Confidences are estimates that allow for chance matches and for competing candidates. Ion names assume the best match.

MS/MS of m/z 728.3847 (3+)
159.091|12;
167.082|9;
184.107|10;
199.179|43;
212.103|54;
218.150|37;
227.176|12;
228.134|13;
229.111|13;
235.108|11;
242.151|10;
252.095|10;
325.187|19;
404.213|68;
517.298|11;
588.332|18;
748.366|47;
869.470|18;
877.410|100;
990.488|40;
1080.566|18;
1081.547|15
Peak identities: y2 = 218.150 | y4 = 404.213 | y5 = 517.298 | y6 = 588.332 | y7 = 748.366 | y8 = 877.410 | y9 = 990.488 | b2 = 227.176 | b9 = 869.470 | b11 = 1080.566 | a2 = 199.179 | int. PN-CO = 184.107 | int. PN = 212.103 | int. VQ = 228.134 | int. LGA = 242.151 | int. PNL = 325.187
Top hit: LLGAVQASEPNLIEC(+57.02)AIGEAK
Assignment confidence: confident, 99%
PTMs: carbamidomethylation on C15 | Formula: C94H159N25O32S | Monoisotopic mass: 2182.1304 Da | Mass error: +0.9 ppm | Bond coverage: 10 of 20 | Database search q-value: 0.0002 | Taxon: Caenorhabditis elegans | Measured neutral mass: 2182.132 Da | Stretches of unproven order: G3-E9, P10-N11, G18-E19, A20-K21

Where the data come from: The sample was prepared from Caenorhabditis elegans. Sample details: material: whole animals, neuronal proteins labelled by TurboID; genotype: pkc-1(nj3) loss of function; pan-neuronal TurboID; time: young adult; extract: streptavidin-enriched proteins, total peptides. Digested with trypsin. Fragmentation by HCD; spectra measured on Q Exactive HF.